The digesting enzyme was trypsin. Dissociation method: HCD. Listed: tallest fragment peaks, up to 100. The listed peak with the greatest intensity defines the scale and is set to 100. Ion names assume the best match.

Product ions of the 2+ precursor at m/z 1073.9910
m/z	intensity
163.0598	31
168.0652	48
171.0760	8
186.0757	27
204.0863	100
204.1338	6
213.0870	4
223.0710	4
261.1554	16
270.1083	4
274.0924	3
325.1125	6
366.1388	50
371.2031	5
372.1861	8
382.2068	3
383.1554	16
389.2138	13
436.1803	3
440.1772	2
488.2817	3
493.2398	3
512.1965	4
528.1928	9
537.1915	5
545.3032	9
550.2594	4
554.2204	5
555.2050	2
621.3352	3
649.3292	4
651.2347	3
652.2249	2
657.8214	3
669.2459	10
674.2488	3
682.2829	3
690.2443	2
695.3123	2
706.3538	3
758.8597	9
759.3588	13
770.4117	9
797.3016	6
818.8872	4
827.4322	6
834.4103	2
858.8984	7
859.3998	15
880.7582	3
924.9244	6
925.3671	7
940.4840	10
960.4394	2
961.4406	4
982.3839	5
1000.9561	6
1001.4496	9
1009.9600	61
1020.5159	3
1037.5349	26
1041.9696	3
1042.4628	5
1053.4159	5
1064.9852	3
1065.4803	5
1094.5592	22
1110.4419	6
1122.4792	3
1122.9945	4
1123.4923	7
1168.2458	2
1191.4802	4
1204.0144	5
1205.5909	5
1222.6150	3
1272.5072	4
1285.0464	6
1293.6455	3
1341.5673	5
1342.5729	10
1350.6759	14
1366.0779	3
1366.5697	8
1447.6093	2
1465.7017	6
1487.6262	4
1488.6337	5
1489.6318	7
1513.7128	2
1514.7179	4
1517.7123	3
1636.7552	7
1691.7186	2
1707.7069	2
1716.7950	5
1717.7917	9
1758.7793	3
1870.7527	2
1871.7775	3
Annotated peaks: 1094.5592 is y9; 1222.6150 is y11; 925.3671 is b7; 982.3839 is b8; 1053.4159 is b9; 1205.5909 is y11-NH3; 1465.7017 is y13-H2O; 1064.9852 is precursor-H2O++; 1065.4803 is precursor-NH3++
Matches:
* AFRC(cam)ETC(cam)GASFVRDDSLR	0.60
* anything else	0.40
Observed mass: 2145.967 Da